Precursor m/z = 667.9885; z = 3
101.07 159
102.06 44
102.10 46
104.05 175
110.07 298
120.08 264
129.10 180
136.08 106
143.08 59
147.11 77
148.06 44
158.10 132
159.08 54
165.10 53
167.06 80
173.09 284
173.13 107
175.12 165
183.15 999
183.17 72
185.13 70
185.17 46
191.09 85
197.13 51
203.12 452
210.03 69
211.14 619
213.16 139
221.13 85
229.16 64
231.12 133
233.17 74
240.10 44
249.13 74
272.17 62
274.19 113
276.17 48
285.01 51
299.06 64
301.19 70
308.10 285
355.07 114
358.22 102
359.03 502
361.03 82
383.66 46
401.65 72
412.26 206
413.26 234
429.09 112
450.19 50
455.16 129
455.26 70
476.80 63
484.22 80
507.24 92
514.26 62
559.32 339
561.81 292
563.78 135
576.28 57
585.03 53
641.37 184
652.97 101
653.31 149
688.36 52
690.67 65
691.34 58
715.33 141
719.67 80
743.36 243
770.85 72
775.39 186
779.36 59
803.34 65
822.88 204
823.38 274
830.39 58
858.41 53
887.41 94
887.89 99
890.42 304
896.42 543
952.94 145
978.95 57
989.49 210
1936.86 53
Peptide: PLFSQSSEHVDSEPSVTR (very high, 99%)
Mods: none; Elemental formula: C85H132N24O32; Monoisotopic mass: 2000.9439 Da; Error: -0.1 ppm; Intensity explained: 45%; Bonds covered: 14 of 17; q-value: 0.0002; Neutral mass: 2000.944 Da; Order not shown by the fragments: S6-E8, S15-V16
Annotation: 101.07 is imm. Q | 102.06 is imm. E | 110.07 is imm. H | 120.08 is imm. F | 175.12 is y1 | 183.15 is a2 | 211.14 is b2 | 276.17 is y2 | 358.22 is b3 | 507.24 is b9(2+) | 559.32 is y5 | 563.78 is y10(2+) | 688.36 is y6 | 715.33 is y13(2+) | 770.85 is b14(2+) | 775.39 is y7 | 779.36 is y14(2+) | 822.88 is y15(2+) | 823.38 is y15(2+) M+1 | 858.41 is b8-H2O | 887.41 is y16-H2O(2+) | 887.89 is y16-NH3(2+) | 890.42 is y8 | 896.42 is y16(2+) | 952.94 is y17(2+) | 989.49 is y9

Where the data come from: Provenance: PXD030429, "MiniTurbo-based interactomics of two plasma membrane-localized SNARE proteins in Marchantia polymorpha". The sample under study is from Marchantia polymorpha. The protease used was trypsin. These are HCD spectra acquired on Q Exactive.